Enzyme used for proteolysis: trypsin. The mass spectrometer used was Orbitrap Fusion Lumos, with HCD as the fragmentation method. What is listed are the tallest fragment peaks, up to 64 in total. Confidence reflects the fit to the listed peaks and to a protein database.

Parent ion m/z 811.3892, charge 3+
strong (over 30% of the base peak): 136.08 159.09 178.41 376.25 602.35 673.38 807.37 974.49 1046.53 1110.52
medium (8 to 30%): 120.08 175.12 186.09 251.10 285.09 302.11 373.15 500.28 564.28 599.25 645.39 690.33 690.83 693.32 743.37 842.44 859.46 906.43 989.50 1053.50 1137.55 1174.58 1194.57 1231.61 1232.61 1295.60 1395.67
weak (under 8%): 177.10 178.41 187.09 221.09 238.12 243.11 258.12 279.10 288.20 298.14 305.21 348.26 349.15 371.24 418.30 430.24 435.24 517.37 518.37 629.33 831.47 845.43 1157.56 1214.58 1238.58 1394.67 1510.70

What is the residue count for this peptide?
18 amino acid residues.

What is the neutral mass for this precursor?
Taking the proton mass 1.00728 off the m/z and then multiplying by 3 gives 2431.146 Da.

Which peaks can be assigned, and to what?
175.12 -> y1 +R, 288.20 -> y2 +I, 435.24 -> y3 +M(+15.99), 564.28 -> y4 +E, 693.32 -> y5 +E, 807.37 -> y6 +N, 906.43 -> y7 +V, 1053.50 -> y8 +F, 1110.52 -> y9 +G, 1238.58 -> y10 +Q, 1295.60 -> y11 +G, 376.25 -> b1 +(+304.21)-A, 602.35 -> b3 +PE, 673.38 -> b4 +A, 859.46 -> b5 +W, 974.49 -> b6 +D, 1137.55 -> b7 +Y, 1194.57 -> b8 +G, 371.24 -> y3-CH4SO, 500.28 -> y4-CH4SO, 629.33 -> y5-CH4SO, 743.37 -> y6-CH4SO, 842.44 -> y7-CH4SO, 989.50 -> y8-CH4SO, 1046.53 -> y9-CH4SO, 1174.58 -> y10-CH4SO, 1231.61 -> y11-CH4SO, 1394.67 -> y12-CH4SO, 348.26 -> a1, 645.39 -> a4, 831.47 -> a5, 186.09 -> internal GQ, 221.09 -> internal YG, 243.11 -> internal GQG, 251.10 -> internal DY-CO, 258.12 -> internal AW, 279.10 -> internal DY, 298.14 -> internal PEA, 302.11 -> internal WD, 349.15 -> internal YGQ, 373.15 -> internal AWD, 599.25 -> internal PEAWD, 120.08 -> F immonium, 136.08 -> Y immonium, 159.09 -> W immonium, 305.21 -> whole tag, 1232.61 -> y11-CH4SO isotope, 1395.67 -> y12-CH4SO isotope

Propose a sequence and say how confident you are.
(+304.21)-APEAWDYGQGFVNEEM(+15.99)IR
Est. probability: 99%